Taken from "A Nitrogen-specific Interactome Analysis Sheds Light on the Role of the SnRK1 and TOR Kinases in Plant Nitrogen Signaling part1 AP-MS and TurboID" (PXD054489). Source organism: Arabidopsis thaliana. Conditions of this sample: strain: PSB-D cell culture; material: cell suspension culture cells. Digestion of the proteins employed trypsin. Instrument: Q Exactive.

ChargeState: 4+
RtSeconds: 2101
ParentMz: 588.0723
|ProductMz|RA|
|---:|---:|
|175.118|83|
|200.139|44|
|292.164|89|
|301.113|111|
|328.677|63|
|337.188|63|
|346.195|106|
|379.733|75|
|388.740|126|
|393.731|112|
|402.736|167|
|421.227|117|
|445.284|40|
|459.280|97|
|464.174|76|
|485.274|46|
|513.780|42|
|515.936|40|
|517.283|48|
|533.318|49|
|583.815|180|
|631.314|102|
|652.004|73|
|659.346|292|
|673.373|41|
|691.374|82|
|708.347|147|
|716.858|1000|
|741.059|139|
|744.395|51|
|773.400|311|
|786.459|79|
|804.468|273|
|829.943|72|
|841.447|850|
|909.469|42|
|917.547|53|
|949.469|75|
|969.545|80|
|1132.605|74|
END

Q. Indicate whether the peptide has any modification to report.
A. Yes, as follows: deamidation on N10.

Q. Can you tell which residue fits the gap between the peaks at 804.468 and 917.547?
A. Taking the difference yields 113.079, in agreement with leucine or isoleucine (L/I), residue mass 113.084.

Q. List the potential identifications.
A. {"KGPLHGTLIN[Deamidated]GQYKPLNNLDR": "99%"}

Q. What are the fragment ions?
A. 175.118: y_1, 292.164: YK internal, 301.113: N[Deamidated]GQ internal, 337.188: b_7-H2O^2+, 346.195: b_7^2+, 393.731: b_8-H2O^2+, 402.736: b_8^2+, 421.227: y_7^2+, 459.280: b_9^2+, 464.174: N[Deamidated]GQY internal, 485.274: y_8^2+, 515.936: y_13^3+, 533.318: b_5, 583.815: prec-NH3^4+, 631.314: y_5, 652.004: y_17^3+, 659.346: y_11^2+, 673.373: b_7-H2O, 708.347: y_12-NH3^2+, 716.858: y_12^2+, 741.059: y_20^3+, 744.395: y_6, 773.400: y_13^2+, 786.459: b_8-H2O, 804.468: b_8, 829.943: y_14^2+, 841.447: y_7, 917.547: b_9, 969.545: y_8, 1132.605: y_9

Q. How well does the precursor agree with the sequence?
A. From the calculated m/z, 588.0723, an error of 0.0 ppm follows.

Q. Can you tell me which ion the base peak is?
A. mz=716.858; ion=y_12^2+; description=the last 12 residues (NGQYKPLNNLDR), charge 2+

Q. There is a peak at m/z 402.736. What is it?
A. At m/z 402.736: b_8^2+, corresponding to the first 8 residues (KGPLHGTL), charge 2+.

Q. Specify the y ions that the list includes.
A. y1, y5, y6, y7, y8, y9, y11, y12, y13, y14, y17 and y20.